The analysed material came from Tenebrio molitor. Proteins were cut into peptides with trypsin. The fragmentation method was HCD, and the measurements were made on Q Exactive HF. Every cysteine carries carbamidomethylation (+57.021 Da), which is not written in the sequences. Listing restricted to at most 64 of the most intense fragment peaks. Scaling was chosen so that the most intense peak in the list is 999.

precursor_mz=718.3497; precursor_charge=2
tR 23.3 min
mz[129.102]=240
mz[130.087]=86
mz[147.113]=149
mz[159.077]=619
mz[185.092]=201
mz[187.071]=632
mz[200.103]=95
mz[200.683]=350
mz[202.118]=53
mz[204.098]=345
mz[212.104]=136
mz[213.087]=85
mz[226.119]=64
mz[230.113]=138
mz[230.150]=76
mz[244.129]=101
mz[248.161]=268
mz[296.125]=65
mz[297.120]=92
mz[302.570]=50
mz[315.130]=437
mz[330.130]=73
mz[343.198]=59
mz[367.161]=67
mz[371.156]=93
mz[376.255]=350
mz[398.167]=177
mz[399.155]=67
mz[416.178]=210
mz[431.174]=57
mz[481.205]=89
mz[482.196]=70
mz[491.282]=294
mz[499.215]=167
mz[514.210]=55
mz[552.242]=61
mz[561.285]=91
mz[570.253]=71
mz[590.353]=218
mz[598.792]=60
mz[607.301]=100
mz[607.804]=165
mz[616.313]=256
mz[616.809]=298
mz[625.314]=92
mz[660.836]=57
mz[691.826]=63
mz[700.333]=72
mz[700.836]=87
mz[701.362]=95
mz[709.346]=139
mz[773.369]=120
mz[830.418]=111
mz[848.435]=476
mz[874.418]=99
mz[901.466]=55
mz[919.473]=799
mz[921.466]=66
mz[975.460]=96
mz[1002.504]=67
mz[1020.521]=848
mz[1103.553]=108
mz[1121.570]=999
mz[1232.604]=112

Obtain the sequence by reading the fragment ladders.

The precursor ion (m/z 718.3497, charge 2+) has a neutral mass of 1434.685 Da.

We read the y series from the C-terminus, starting from water plus a proton (19.018):
y1 147.113: +128.095 = K
y2 248.161: +101.048 = T
y3 376.255: +128.094 = K
y4 491.282: +115.027 = D
y5 590.353: +99.071 = V
y7 848.435: +258.082 = possibly E + E
y8 919.473: +71.038 = A
y9 1020.521: +101.048 = T
y10 1121.570: +101.049 = T
The gap from the last y ion to the whole peptide (MH+) is 314.12, which corresponds to a gap (could be Q + W, in either order)

b series (read from the N-terminus; start 1.007, a proton):
b? 187.071: +186.064 = a gap (could be W, or A + D, or E + G, in either order)
b? 315.130: +128.059 = Q
b? 416.178: +101.048 = T

These steps get as far as <gap 186.064>QTTA<gap 258.082>VDKTK, leaving the gaps open.

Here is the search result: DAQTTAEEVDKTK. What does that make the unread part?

DA accounts for the 186.064 gap (calc. 186.064).
EE accounts for the 258.082 gap (calc. 258.085).
Total: 1434.684 Da calculated, 1434.685 Da from the precursor.

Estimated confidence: 0.99
Interpreted peaks: 129.102 is y1-H2O | 130.087 is y1-NH3 | 147.113 is y1 | 159.077 is a2 | 187.071 is b2 | 200.103 is AQ internal | 202.118 is QT-CO internal | 212.104 is QT-H2O internal | 230.113 is QT internal | 230.150 is y2-H2O | 244.129 is DK internal | 248.161 is y2 | 297.120 is b3-H2O | 315.130 is b3 | 330.130 is AEE internal | 343.198 is VDK internal | 376.255 is y3 | 398.167 is b4-H2O | 399.155 is b4-NH3 | 416.178 is b4 | 431.174 is TAEE internal | 491.282 is y4 | 499.215 is b5-H2O | 561.285 is y10++ | 570.253 is b6-H2O | 590.353 is y5 | 616.313 is y11-H2O++ | 616.809 is y11-NH3++ | 625.314 is y11++ | 660.836 is y12++ | 709.346 is precursor-H2O++ | 830.418 is y7-H2O | 848.435 is y7 | 901.466 is y8-H2O | 919.473 is y8 | 1002.504 is y9-H2O | 1020.521 is y9 | 1103.553 is y10-H2O | 1121.570 is y10 | 1232.604 is y11-NH3